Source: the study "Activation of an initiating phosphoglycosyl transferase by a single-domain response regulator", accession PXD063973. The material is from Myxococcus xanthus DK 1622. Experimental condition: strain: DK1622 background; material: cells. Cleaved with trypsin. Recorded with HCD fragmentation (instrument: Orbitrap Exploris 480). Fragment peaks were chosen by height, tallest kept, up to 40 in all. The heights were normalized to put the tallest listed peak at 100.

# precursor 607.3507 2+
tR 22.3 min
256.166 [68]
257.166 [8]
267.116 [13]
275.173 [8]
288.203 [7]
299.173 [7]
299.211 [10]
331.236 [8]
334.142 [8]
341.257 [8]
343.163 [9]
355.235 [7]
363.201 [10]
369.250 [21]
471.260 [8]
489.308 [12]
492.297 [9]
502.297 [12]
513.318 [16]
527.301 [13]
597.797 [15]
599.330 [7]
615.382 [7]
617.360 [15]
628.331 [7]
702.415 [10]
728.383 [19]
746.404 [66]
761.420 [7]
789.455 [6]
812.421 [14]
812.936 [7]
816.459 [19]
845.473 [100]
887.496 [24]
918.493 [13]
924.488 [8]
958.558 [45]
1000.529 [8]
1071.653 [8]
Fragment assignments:
m/z 275.17: y3
m/z 502.30: y6
m/z 615.38: y7
m/z 702.42: y8
m/z 816.46: y9
m/z 887.50: y10
Assignment: VGGLANSIGGIAGK [good]
Elemental formula: C52H92N16O17
Theoretical neutral mass: 1212.6826 Da
Error: +3.5 ppm
Residues the ladder does not order: V1-L4, G9-I11, A12-K14